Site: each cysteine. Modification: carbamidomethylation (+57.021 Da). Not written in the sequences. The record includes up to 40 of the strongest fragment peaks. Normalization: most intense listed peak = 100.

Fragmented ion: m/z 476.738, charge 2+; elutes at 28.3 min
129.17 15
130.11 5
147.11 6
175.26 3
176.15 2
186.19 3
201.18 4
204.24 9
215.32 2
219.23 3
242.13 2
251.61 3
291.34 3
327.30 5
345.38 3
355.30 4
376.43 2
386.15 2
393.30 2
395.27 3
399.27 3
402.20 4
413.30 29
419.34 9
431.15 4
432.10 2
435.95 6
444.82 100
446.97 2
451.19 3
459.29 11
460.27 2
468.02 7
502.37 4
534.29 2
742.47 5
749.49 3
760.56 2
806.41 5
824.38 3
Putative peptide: RVVM(+15.99)CSGK, probability 0.99
Modifications: oxidation on M4
Calculated mass: 951.4630 Da
Explained intensity: 21%
Bond coverage: 5 of 7
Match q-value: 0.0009
Fragment annotation: 147.11 y1; 204.24 y2; 291.34 y3; 451.19 y4; 355.30 b3; 502.37 b4; 749.49 b6; 806.41 b7; 186.19 y2-H2O; 327.30 a3; 129.17 a1 or y1-H2O

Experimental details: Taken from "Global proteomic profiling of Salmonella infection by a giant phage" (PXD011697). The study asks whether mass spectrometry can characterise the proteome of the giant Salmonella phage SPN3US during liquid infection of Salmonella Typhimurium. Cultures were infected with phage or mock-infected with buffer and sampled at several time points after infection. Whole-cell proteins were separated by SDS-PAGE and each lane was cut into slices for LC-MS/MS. Experimental condition: organism: Salmonella enterica serovar Typhimurium; material: cells; medium: M9CA medium with glucose. Digestion of the proteins employed trypsin. Instrument | Orbitrap Fusion Lumos. Low-resolution MS/MS; allow 0.5 m/z on fragment masses.